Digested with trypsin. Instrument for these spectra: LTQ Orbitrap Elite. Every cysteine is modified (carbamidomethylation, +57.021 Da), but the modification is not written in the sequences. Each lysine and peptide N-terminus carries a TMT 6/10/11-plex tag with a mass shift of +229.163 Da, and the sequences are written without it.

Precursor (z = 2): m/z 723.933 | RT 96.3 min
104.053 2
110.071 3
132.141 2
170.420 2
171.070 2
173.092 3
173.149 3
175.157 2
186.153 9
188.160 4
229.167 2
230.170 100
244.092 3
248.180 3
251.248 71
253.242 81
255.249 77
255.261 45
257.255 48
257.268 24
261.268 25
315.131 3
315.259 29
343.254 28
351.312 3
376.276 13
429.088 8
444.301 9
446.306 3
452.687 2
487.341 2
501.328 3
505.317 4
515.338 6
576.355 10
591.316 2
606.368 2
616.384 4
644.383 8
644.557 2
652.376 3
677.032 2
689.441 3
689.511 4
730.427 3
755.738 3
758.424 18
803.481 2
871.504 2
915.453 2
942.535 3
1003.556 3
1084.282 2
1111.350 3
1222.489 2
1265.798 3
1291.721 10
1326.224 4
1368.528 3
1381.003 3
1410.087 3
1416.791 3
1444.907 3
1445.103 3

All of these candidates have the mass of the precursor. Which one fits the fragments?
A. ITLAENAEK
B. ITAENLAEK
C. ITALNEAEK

Candidate B. b and y ions matched to peaks: 8 for A, 13 for B and 9 for C.

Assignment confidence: confident
Explained peaks:
m/z 230.170: intact tag
m/z 315.259: a1
m/z 343.254: b1
m/z 376.276: y1
m/z 444.301: b2
m/z 487.341: a3
m/z 505.317: y2
m/z 515.338: b3
m/z 576.355: y3
m/z 616.384: a4
m/z 644.383: b4
m/z 689.441: y4
m/z 730.427: a5
m/z 758.424: b5
m/z 803.481: y5
m/z 871.504: b6
m/z 942.535: b7
m/z 1003.556: y7